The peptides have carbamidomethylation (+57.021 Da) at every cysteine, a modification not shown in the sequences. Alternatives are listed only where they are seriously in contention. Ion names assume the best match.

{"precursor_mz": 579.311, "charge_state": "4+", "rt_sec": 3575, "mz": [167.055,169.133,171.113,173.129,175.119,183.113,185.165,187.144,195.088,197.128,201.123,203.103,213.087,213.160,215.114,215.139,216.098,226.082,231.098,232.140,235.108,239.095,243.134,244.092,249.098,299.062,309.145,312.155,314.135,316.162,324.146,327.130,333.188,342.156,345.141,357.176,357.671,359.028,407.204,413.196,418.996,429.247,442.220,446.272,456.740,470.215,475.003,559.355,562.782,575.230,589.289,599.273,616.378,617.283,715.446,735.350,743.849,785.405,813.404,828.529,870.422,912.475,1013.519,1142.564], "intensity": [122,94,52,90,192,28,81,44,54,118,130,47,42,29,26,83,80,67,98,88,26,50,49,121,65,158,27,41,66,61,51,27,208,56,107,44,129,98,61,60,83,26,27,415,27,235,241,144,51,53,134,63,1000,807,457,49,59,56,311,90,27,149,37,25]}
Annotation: y1 +R = 175.119, y2 +G = 232.140, y3 +T = 333.188, y4 +I = 446.272, y5 +I = 559.355, y6 +G = 616.378, y7 +V = 715.446, y8 +L = 828.529, b2 +HG = 195.088, b3 +F = 342.156, b4 +A = 413.196, b5 +G = 470.215, b6 +F = 617.283, b6++ = 309.145, b7++ +P = 357.671, b8 +V = 813.404, b8++ = 407.204, b9 +V = 912.475, b9++ = 456.740, b10 +T = 1013.519, b11 +E = 1142.564, b14++ +TNE = 743.849, y2-NH3 = 215.114, y3-NH3 = 316.162, y4-NH3 = 429.247, b3-H2O = 324.146, b6-H2O = 599.273, b11-H2O++ = 562.782, a5 = 442.220, a6 = 589.289, a8 = 785.405, PV-CO internal = 169.133, GI internal = 171.113, VT-CO internal = 173.129, VT-H2O internal = 183.113, LV-CO internal = 185.165, IT-CO internal = 187.144, PV internal = 197.128, VT internal = 201.123, TE-CO internal = 203.103, TE-H2O internal = 213.087, LV internal = 213.160, IT internal = 215.139, TN internal = 216.098, NE-H2O internal = 226.082, TE internal = 231.098, EL internal = 243.134, NE internal = 244.092, ETN-H2O internal = 327.130, ETN internal = 345.141, NEL internal = 357.176
First choice: HGFAGFPVVTETNELVGIITGR
Chance of being right: 99%
Elemental formula: C105H164N28O31
Calculated monoisotopic mass: 2313.2117 Da
Protein: Inosine-5'-monophosphate dehydrogenase (guaB, B6EGZ5)
Protein positions: 116-137
Species: Aliivibrio salmonicida
Stretches of unproven order: H1-G2, T12-E14

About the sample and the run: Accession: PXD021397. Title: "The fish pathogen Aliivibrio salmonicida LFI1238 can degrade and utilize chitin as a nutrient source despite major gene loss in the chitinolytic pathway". The sample under study is from Aliivibrio salmonicida LFI1238. Sample conditions: strain: LFI1238; medium: minimal medium with 1% beta-chitin as sole carbon source; time: mid-exponential phase. Cleaved with trypsin. Data were collected with HCD fragmentation on Q Exactive.